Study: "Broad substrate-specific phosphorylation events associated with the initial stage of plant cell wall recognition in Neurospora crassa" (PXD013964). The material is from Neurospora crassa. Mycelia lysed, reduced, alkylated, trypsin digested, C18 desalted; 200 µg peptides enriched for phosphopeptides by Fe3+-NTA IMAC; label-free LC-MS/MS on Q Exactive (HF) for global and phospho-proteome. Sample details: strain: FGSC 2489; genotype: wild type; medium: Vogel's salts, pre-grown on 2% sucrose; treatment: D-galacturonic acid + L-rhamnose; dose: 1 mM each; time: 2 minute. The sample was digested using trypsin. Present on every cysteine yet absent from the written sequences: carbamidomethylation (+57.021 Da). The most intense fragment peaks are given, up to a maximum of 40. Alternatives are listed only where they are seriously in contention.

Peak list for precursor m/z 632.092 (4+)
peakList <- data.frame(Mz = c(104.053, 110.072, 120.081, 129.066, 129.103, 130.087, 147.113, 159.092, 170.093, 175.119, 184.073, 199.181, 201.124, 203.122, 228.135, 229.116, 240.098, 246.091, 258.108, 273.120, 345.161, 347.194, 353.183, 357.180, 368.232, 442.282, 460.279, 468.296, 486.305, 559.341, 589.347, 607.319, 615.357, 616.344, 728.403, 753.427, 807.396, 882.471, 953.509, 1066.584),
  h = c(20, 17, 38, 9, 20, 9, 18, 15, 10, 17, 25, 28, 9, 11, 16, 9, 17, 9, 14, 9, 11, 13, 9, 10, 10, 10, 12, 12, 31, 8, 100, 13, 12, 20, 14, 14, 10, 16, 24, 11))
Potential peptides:
* LIGNTFVLNMVEQLAEGHVLAEK (0.90)
Modified residues: none
Monoisotopic mass: 2524.3359 Da
Source protein: 6-phosphogluconate dehydrogenase 2 (NCU11370, A7UX45)
Location: 180-202
Organism: Neurospora crassa
Residues whose order the peaks leave open: L1-Q13, G17-H18, A21-E22
Annotation:
m/z 104.053: imm(M)
m/z 110.072: imm(H)
m/z 120.081: imm(F)
m/z 129.103: y1-H2O
m/z 130.087: y1-NH3
m/z 147.113: y1
m/z 199.181: a2
m/z 240.098: int AEG-H2O
m/z 258.108: int AEG
m/z 273.120: int GNT
m/z 345.161: int NMV
m/z 347.194: y3
m/z 357.180: int VEQ
m/z 460.279: y4
m/z 559.341: y5
m/z 728.403: b7-NH3
m/z 753.427: y7
m/z 882.471: y8
m/z 953.509: y9
m/z 1066.584: y10